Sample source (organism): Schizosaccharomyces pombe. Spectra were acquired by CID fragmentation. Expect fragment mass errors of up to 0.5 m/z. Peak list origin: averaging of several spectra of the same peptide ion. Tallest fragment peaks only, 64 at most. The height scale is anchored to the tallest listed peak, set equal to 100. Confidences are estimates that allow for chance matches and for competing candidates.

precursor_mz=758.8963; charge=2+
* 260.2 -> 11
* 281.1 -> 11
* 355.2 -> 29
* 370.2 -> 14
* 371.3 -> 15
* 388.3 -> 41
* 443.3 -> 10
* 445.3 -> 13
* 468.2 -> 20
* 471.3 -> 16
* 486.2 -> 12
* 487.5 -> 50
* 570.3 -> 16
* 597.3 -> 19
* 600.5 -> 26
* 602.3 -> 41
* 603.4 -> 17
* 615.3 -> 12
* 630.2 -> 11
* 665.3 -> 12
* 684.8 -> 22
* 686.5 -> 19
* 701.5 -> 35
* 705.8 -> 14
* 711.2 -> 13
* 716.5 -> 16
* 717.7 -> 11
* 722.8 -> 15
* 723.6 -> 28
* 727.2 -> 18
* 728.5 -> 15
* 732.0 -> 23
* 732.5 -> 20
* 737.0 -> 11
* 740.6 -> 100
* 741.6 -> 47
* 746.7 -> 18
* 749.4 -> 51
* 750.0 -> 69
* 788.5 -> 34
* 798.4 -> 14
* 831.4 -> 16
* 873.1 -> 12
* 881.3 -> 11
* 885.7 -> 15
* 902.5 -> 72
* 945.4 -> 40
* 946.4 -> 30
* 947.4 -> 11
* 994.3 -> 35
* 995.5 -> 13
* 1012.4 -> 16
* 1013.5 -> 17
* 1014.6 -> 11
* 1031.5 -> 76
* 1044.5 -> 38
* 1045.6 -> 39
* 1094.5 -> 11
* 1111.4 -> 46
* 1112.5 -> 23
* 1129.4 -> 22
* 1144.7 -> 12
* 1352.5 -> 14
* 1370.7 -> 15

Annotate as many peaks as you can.
| m/z | ion |
|---|---|
| 260.2 | y(2) +LK |
| 388.3 | y(3) +Q |
| 487.5 | y(4) +V |
| 600.5 | y(5) +L |
| 701.5 | y(6) +T |
| 788.5 | y(7) +S |
| 902.5 | y(8) +N |
| 1031.5 | y(9) +E |
| 1144.7 | y(10) +L |
| 630.2 | y(11)^2 +N |
| 486.2 | b(4) |
| 615.3 | b(5) +E |
| 1129.4 | b(10) |
| 1370.7 | b(12) +QL |
| 370.2 | y(3)-H2O |
| 371.3 | y(3)-NH3 |
| 355.2 | b(3)-H2O |
| 468.2 | b(4)-H2O |
| 597.3 | b(5)-H2O |
| 711.2 | b(6)-H2O |
| 798.4 | b(7)-H2O |
| 1012.4 | b(9)-H2O |
| 1013.5 | b(9)-NH3 or y(9)-H2O |
| 750.0 | p-H2O^2 |

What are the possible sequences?
EENLENSTLVQLK
Reliability: 99%